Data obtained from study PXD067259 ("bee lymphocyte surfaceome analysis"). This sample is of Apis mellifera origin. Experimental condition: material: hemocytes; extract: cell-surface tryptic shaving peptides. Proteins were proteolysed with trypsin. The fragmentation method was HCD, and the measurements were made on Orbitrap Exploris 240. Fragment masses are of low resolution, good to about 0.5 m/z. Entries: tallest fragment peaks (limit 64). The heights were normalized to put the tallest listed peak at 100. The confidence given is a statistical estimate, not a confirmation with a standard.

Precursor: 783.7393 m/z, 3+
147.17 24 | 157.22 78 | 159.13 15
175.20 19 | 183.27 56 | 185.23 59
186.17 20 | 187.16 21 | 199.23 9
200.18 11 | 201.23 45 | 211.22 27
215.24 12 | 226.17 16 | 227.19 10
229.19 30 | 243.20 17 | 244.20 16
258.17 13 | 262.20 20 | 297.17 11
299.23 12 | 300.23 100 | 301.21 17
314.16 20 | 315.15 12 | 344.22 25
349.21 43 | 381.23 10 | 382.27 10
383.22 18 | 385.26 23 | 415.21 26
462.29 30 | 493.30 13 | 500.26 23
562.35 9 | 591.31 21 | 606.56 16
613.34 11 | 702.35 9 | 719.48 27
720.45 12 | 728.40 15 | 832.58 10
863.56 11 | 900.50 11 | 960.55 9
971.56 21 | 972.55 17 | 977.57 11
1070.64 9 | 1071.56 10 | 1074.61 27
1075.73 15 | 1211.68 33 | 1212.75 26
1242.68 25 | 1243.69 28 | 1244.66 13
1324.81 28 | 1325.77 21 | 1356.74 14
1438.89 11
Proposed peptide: IADLDAQNAILHNQIQELSDK (confidence 0.99)
Bond coverage: 12 of 20; Neutral mass: 2348.196 Da; Order not fixed by the main ion series: I1-A2, L4-I10, I15-Q16
Ion assignments:
147.17	y1
262.20	y2
349.21	y3
175.20	y3(2+)
462.29	y4
591.31	y5
832.58	y7
960.55	y8
1074.61	y9
1211.68	y10
606.56	y10(2+)
1324.81	y11
185.23	b2
300.23	b3
157.22	a2
719.48	y6 or y12(2+)
1075.73	y9 iso1
1212.75	y10 iso1
1325.77	y11 iso1